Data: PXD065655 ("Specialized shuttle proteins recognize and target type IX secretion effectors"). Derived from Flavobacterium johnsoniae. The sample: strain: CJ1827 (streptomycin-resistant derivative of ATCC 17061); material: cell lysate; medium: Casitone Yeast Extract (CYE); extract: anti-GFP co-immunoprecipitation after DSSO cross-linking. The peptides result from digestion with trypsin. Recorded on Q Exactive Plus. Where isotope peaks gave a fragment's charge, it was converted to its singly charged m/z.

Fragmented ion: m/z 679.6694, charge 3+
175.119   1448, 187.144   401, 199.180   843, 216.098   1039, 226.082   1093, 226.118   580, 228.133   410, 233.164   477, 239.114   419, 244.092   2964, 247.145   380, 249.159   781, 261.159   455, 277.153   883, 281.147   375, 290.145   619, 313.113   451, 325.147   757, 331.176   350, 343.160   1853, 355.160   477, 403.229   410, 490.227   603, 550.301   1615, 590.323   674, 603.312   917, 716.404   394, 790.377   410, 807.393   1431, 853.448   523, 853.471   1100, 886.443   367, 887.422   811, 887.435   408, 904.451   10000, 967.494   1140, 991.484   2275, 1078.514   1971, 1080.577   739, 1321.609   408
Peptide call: NEVFLLNESSPQEFIDR, 0.99
Modifications: none
Chemical formula: C90H137N23O31
Calculated mass: 2035.9851 Da
Precursor error: +0.6 ppm
Explained intensity: 78%
Backbone bonds with an ion: 13 of 16
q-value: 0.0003
Species: Flavobacterium johnsoniae
Stretches of unproven order: N1-E2, N7-E8, Q12-E13
Identified fragments:
mz,ion
175.12,y1
290.15,y2
403.23,y3
550.30,y4
807.39,y6
904.45,y7
991.48,y8
1078.51,y9
1321.61,y11
244.09,b2
343.16,b3
490.23,b4
603.31,b5
790.38,y6-NH3
886.44,y7-H2O
887.42,y7-NH3
226.08,b2-H2O
325.15,b3-H2O
216.10,a2
226.12,int PQ
228.13,int LN
233.16,int FL-CO
247.15,int VF
261.16,int FL
355.16,int PQE